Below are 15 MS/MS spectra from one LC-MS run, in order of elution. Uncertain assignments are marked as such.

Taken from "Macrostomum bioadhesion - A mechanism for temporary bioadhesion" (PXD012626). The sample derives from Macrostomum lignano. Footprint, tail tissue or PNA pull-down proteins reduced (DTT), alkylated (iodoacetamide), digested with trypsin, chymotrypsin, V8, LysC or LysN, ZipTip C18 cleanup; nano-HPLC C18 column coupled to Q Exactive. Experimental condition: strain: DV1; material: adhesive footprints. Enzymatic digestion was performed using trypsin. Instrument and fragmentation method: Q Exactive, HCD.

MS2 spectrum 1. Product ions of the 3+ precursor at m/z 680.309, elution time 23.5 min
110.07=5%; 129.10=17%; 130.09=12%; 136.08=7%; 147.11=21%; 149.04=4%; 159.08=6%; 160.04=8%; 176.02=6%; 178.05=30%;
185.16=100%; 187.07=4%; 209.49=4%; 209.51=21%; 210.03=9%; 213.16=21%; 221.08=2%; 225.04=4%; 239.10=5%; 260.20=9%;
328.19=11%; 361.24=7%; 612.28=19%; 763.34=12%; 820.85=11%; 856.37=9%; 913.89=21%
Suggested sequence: LVDAN(deam)TSNARC(cam)EC(cam)GETLK
Assignment confidence: 65%
Not ruled out: LVDANTSN(deam)ARC(cam)EC(cam)GETLK, probability 20%
The doubt is over which residue is modified.
Peaks accounted for (top candidate): y1-H2O (129.10), y1-NH3 (130.09), y1 (147.11), int DA-CO (159.08), a2 (185.16), int DA (187.07), b2 (213.16), y2 (260.20), b3 (328.19), y3 (361.24), y10++ (612.28), y13++ (763.34), y14++ (820.85), y15++ (856.37), y16++ (913.89)

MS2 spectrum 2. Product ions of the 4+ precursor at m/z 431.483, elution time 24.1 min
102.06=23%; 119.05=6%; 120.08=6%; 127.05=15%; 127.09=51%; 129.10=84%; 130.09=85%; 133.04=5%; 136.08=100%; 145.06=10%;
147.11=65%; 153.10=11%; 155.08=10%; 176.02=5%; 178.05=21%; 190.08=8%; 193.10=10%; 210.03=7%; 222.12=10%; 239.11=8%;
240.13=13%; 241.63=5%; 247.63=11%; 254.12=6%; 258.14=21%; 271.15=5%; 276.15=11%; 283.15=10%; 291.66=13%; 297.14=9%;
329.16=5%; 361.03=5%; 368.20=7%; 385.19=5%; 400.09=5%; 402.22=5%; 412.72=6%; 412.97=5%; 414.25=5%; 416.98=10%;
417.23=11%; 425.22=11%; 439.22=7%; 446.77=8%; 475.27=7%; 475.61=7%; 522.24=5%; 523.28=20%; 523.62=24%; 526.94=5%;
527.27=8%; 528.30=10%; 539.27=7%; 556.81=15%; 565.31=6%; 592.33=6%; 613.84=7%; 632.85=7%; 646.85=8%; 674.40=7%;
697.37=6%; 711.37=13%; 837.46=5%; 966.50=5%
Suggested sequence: GPNRNAGYVRVVYEK as its M+1 isotope
Assignment confidence: 99%
Peaks accounted for: imm(E) (102.06), a2 (127.09), y1-H2O (129.10), y1-NH3 (130.09), imm(Y) (136.08), y1 (147.11), b2 (155.08), y2-H2O (258.14), int NR (271.15), y2 (276.15), b6-NH3++ (297.14), int PNR (368.20), int NRN (385.19), y14++++ (416.98), y14++++ iso1 (417.23), b4 (425.22), y3 (439.22), y7++ (446.77), b5-NH3 (522.24), y13+++ (523.28), y13+++ iso1 (523.62), y8++ (528.30), b5 (539.27), y9++ (556.81), y10++ (592.33)

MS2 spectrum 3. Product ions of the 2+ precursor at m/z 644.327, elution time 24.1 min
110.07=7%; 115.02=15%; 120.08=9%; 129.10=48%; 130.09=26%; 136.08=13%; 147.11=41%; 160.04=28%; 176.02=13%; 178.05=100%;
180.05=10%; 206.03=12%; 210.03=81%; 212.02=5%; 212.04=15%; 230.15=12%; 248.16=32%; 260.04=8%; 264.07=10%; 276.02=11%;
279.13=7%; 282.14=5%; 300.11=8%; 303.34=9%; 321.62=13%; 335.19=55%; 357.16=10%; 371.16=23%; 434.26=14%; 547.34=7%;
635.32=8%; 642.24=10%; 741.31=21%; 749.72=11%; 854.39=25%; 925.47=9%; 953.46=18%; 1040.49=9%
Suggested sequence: C(pyrocam)RNNNVLVSTK
Assignment confidence: 75%
Peaks accounted for: y1-H2O (129.10), y1-NH3 (130.09), y1 (147.11), y2-H2O (230.15), y2 (248.16), b2 (300.11), b5++ (321.62), y3 (335.19), b6++ (371.16), y4 (434.26), y5 (547.34), prec-H2O++ (635.32), b5 (642.24), b6 (741.31), b7 (854.39), a8 (925.47), b8 (953.46), b9 (1040.49)

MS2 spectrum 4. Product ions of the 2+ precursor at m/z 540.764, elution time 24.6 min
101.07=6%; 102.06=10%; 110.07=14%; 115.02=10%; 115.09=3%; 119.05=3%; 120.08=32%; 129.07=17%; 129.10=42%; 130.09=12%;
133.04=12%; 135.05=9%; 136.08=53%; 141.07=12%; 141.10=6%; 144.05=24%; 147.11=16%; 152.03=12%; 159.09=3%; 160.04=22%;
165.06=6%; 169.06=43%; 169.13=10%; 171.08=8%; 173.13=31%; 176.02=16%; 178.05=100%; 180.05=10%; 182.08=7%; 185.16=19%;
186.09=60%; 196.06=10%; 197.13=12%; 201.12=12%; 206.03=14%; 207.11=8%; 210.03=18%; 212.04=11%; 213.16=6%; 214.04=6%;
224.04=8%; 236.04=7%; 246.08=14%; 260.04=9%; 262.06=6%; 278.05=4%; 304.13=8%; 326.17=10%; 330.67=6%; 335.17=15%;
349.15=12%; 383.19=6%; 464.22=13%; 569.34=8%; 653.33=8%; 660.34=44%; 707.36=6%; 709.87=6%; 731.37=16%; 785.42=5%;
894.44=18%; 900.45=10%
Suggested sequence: GQYAPVEGMK as its M+1 isotope
Assignment confidence: 99%
Peaks accounted for: imm(Q) (101.07), imm(E) (102.06), y1-H2O (129.10), y1-NH3 (130.09), imm(Y) (136.08), y1 (147.11), b2-NH3 (169.06), b2 (186.09), int PVE (326.17), y6++ (330.67), y3 (335.17), b3 (349.15), int PVEG (383.19), y4 (464.22), y6 (660.34), y7 (731.37), y8 (894.44)

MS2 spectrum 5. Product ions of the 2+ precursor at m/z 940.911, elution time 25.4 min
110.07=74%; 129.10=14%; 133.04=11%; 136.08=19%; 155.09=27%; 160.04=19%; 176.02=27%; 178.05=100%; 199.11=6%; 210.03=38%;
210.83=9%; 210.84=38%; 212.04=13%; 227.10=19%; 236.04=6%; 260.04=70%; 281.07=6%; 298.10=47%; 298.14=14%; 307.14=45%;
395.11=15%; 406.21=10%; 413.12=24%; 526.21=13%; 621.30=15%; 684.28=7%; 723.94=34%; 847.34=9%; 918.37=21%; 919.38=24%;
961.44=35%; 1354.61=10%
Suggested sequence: HC(cam)DLGTYAPNEGSAVC(cam)K as its M+2 isotope
Assignment confidence: 99%
Peaks accounted for: imm(H) (110.07), y1-H2O (129.10), imm(C(cam)) (133.04), imm(Y) (136.08), b2 (298.10), y2 (307.14), b3-H2O (395.11), y3 (406.21), b3 (413.12), b4 (526.21), y6 (621.30), b6 (684.28), b7 (847.34), b8 (918.37), b8 iso1 (919.38), y9 (961.44)

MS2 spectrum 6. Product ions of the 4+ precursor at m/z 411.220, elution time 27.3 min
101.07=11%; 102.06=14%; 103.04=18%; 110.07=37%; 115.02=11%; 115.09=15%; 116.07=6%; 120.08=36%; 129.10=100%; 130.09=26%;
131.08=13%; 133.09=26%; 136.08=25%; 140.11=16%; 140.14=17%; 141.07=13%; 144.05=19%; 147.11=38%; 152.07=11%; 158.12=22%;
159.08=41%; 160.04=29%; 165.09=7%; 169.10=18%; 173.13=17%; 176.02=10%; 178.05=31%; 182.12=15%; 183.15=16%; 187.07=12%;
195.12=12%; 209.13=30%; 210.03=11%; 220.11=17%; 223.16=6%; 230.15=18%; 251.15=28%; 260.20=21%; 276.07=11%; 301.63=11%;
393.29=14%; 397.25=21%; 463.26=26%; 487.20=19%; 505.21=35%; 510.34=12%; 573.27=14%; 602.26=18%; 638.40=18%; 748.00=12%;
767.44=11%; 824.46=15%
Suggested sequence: TKC(cam)DPLTGEQLHLK as its M+2 isotope
Assignment confidence: 99%
Source protein: Uncharacterized protein (BOX15_Mlig007489g2, A0A267ETH5)
Species: Macrostomum lignano
Peaks accounted for: imm(Q) (101.07), imm(E) (102.06), imm(H) (110.07), y1-H2O (129.10), y1-NH3 (130.09), y1 (147.11), b2 (230.15), y2 (260.20), b5++ (301.63), y3 (397.25), y8++ (463.26), b4-H2O (487.20), b4 (505.21), y4 (510.34), b5 (602.26), y5 (638.40), y6 (767.44), y7 (824.46)

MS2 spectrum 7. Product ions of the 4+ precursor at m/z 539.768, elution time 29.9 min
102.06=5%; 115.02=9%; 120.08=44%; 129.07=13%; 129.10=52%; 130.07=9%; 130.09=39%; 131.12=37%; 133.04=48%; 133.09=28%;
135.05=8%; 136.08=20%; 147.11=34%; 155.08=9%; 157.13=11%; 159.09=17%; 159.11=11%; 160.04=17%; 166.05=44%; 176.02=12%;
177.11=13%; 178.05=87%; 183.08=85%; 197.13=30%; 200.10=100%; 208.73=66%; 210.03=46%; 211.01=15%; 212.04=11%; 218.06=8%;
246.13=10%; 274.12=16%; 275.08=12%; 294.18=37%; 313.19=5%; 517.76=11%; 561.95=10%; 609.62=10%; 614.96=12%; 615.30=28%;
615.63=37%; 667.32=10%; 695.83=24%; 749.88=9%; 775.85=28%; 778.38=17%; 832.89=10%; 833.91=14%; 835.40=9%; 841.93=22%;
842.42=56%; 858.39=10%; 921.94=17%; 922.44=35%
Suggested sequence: AQIC(cam)GGAWRNNVYRTN(deam)FK
Assignment confidence: 30%
Not ruled out: AQIC(cam)GGAWRN(deam)NVYRTNFK, probability 25%; AQIC(cam)GGAWRNN(deam)VYRTNFK, probability 20%
The doubt is over which residue is modified.
Peaks accounted for (top candidate): imm(F) (120.08), y1-H2O (129.10), y1-NH3 (130.09), imm(C(cam)) (133.04), imm(Y) (136.08), y1 (147.11), imm(W) (159.09), b2-NH3 (183.08), b2 (200.10), int C(cam)GG (275.08), y2 (294.18), b3 (313.19), y14+++ (561.95), y15+++ (615.30), y15+++ iso1 (615.63), y11++ (749.88), y14-NH3++ (833.91), y14++ (842.42), y15++ (922.44)

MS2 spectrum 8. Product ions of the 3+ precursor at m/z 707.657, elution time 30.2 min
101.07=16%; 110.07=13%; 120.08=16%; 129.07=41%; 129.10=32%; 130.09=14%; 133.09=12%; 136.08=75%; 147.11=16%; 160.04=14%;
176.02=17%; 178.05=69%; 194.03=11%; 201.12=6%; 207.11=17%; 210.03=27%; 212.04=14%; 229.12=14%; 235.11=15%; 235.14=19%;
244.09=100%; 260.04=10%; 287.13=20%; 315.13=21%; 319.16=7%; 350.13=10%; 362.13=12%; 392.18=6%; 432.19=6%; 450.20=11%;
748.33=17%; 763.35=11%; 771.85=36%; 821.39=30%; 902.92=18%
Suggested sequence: AGDAYVEYTTHYRLC(cam)GDK as its M+2 isotope
Assignment confidence: 90%
Peaks accounted for: a2 (101.07), imm(H) (110.07), b2 (129.07), y1-H2O (129.10), y1-NH3 (130.09), imm(Y) (136.08), y1 (147.11), int VE-CO (201.12), int AY-CO (207.11), int VE (229.12), int AY (235.11), b3 (244.09), a4 (287.13), b4 (315.13), y3 (319.16), int DAY (350.13), int YVE (392.18), y12-NH3++ (763.35), y12++ (771.85), y13++ (821.39), y14++ (902.92)

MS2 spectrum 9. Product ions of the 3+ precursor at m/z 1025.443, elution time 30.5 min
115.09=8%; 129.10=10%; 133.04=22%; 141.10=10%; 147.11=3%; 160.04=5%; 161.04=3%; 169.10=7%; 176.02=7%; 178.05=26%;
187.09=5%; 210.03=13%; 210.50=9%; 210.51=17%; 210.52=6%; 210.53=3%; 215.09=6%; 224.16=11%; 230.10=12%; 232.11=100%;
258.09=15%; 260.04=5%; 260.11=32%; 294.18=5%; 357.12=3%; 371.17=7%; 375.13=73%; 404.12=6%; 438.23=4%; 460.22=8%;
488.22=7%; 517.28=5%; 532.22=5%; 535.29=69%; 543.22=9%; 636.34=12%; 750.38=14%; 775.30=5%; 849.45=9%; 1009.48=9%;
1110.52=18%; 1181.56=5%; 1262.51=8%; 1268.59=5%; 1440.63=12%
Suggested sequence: C(cam)VDINEC(cam)KENPC(cam)LGDSATC(cam)VNTPGSFK as its M+2 isotope
Assignment confidence: 99%
Peaks accounted for: y1-H2O (129.10), a1 (133.04), y1 (147.11), int PC(cam)-CO (230.10), a2 (232.11), int PC(cam) (258.09), b2 (260.11), y2 (294.18), b3-H2O (357.12), int PC(cam)L (371.17), b3 (375.13), int NEC(cam) (404.12), y4 (438.23), a4 (460.22), b4 (488.22), y5-H2O (517.28), int NEC(cam)K (532.22), y5 (535.29), int PC(cam)LGD (543.22), y6 (636.34), y7 (750.38), y8 (849.45), y9 (1009.48), y10 (1110.52), y11 (1181.56), b10 (1262.51), y12 (1268.59), y14 (1440.63)

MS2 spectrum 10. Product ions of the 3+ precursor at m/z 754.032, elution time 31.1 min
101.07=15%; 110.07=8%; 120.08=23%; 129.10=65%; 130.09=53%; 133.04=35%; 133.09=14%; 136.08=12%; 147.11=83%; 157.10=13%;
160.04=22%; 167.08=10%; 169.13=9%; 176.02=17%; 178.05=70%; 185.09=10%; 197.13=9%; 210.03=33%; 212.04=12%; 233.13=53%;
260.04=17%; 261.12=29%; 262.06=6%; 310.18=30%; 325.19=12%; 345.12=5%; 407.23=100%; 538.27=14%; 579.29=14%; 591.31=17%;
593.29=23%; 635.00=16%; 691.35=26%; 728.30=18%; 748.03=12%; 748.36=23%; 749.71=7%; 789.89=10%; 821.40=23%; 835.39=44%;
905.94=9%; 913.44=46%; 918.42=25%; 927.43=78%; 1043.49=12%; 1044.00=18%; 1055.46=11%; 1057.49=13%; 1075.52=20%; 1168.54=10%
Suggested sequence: C(pyrocam)VDRVDRSTIPVQC(cam)PSPYK
Assignment confidence: 35%
Peaks accounted for: imm(Q) (101.07), y1-H2O (129.10), y1-NH3 (130.09), imm(C(cam)) (133.04), imm(Y) (136.08), y1 (147.11), int PS-CO (157.10), int PS-H2O (167.08), int PV-CO (169.13), int PS (185.09), int PV (197.13), int PY-CO (233.13), int PY (261.12), y2 (310.18), int PVQ (325.19), int C(cam)PS (345.12), y3 (407.23), y9++ (538.27), y5 (591.31), b10++ (593.29), y16+++ (635.00), b12++ (691.35), b6 (728.30), prec-H2O+++ (748.03), prec-NH3+++ (748.36), b14++ (835.39), b16-H2O++ (918.42), b16++ (927.43), b9-NH3 (1055.46), b18++ (1057.49), y9 (1075.52), b10-NH3 (1168.54)

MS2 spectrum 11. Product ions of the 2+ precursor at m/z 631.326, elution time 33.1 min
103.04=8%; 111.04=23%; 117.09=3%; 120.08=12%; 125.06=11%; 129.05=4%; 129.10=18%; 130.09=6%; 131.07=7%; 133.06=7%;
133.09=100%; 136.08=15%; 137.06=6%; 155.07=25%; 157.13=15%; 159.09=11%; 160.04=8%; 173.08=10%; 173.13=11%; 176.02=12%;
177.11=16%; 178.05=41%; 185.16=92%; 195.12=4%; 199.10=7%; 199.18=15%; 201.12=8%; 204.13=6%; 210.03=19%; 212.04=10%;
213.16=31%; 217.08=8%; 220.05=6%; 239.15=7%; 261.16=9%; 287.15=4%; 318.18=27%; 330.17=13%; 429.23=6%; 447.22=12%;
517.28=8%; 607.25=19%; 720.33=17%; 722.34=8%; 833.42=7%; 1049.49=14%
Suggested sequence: VITDILC(cam)E(cam)GGK
Assignment confidence: 65%
Peaks accounted for: y1-H2O (129.10), y1-NH3 (130.09), a2 (185.16), y2 (204.13), b2 (213.16), y3 (261.16), int ITD (330.17), b4 (429.23), y4 (447.22), y5 (607.25), y6 (720.33), y7 (833.42), y9 (1049.49)

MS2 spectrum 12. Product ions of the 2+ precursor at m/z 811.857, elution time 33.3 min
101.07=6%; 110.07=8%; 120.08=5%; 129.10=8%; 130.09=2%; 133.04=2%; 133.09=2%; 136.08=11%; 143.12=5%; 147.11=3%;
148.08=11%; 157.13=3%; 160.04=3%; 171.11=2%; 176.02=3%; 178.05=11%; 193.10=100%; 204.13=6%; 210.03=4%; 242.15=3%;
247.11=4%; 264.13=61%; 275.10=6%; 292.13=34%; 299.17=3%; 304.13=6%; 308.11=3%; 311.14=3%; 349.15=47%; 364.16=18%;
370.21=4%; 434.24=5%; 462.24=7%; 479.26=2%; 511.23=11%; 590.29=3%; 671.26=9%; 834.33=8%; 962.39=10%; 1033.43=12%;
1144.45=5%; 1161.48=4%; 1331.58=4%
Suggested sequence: (cam)-YAGLQAGAYC(cam)FC(cam)GK
Assignment confidence: 70%
Peaks accounted for: imm(Q) (101.07), imm(F) (120.08), y1-H2O (129.10), y1-NH3 (130.09), imm(C(cam)) (133.04), imm(Y) (136.08), int GL-CO (143.12), y1 (147.11), int GL (171.11), a1 (193.10), y2 (204.13), int LQ (242.15), a2 (264.13), b2 (292.13), int GLQ (299.17), int C(cam)F (308.11), b3 (349.15), y3 (364.16), int AGLQ (370.21), a4 (434.24), b4 (462.24), y4 (511.23), b5 (590.29), y5 (671.26), y6 (834.33), y8 (962.39), y9 (1033.43), y10-NH3 (1144.45), y10 (1161.48), y12 (1331.58)

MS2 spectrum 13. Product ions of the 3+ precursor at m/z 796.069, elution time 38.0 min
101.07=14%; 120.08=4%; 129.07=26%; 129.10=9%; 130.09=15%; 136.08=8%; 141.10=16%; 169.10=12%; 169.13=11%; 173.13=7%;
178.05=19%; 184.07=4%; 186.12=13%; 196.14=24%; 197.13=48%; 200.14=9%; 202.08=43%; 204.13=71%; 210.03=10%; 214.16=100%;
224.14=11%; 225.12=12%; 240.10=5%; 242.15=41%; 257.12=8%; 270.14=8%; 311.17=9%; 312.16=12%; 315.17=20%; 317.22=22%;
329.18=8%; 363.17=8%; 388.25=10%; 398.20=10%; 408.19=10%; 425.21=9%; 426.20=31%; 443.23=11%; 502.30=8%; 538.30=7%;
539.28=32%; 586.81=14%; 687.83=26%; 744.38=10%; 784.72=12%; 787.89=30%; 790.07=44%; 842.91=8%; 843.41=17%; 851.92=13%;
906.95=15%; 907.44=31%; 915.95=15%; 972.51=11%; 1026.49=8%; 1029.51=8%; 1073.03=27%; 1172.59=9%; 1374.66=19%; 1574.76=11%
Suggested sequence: no peptide assigned

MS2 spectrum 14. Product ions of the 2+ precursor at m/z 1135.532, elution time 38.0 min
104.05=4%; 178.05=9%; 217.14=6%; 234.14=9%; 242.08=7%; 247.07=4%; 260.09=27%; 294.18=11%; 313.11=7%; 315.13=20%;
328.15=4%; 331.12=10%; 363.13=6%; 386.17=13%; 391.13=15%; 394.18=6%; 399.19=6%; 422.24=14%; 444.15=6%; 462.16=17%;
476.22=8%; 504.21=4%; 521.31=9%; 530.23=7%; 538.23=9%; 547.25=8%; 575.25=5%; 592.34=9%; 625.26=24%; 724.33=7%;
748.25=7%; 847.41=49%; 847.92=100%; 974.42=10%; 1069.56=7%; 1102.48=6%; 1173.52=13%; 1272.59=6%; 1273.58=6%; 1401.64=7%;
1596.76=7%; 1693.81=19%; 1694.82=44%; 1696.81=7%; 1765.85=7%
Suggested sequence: GSDMIAPPVQVAQSYVSGSC(cam)SK as its M+2 isotope
Assignment confidence: 90%
Not ruled out: GSDMIAPPVQ(deam)VAQSYVSGSC(cam)SK as its M+1 isotope, probability 10%
Either deamidation, or the instrument picked a heavier isotope.
Peaks accounted for (top candidate): imm(M) (104.05), y2 (234.14), b3-H2O (242.08), b3 (260.09), int PPV (294.18), a4 (363.13), b4 (391.13), y3 (394.18), int PPVQ (422.24), a5 (476.22), b5 (504.21), int PPVQV (521.31), y5 (538.23), a6 (547.25), b6 (575.25), int PPVQVA (592.34), y6 (625.26), y7 (724.33), y16++ (847.41), y16++ iso1 (847.92), y9 (974.42), y10 (1102.48), y11 (1173.52), y12 (1272.59), y12 iso1 (1273.58), y15 (1596.76), y16 (1693.81), y16 iso1 (1694.82)

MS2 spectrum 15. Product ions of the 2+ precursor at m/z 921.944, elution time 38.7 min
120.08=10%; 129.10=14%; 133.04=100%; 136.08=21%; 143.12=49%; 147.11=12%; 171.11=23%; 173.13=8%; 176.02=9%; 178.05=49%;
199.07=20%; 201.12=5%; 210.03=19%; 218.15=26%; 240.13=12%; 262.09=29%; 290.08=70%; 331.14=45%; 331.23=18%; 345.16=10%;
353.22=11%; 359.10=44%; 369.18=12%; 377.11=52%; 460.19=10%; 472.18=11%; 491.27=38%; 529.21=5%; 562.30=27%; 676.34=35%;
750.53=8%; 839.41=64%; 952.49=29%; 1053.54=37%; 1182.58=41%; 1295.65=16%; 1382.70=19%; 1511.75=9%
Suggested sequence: AVC(cam)ESLETLYNAC(cam)LAK as its M+1 isotope
Assignment confidence: 99%
Peaks accounted for: y1-H2O (129.10), imm(C(cam)) (133.04), imm(Y) (136.08), a2 (143.12), y1 (147.11), b2 (171.11), y2-NH3 (201.12), y2 (218.15), int C(cam)E-CO (262.09), int C(cam)E (290.08), b3 (331.14), y3 (331.23), int AC(cam)L (345.16), int C(cam)ES-H2O (359.10), int C(cam)ES (377.11), b4 (460.19), y4 (491.27), b5-H2O (529.21), y5 (562.30), y6 (676.34), y7 (839.41), y8 (952.49), y9 (1053.54), y10 (1182.58), y12 (1382.70), y13 (1511.75)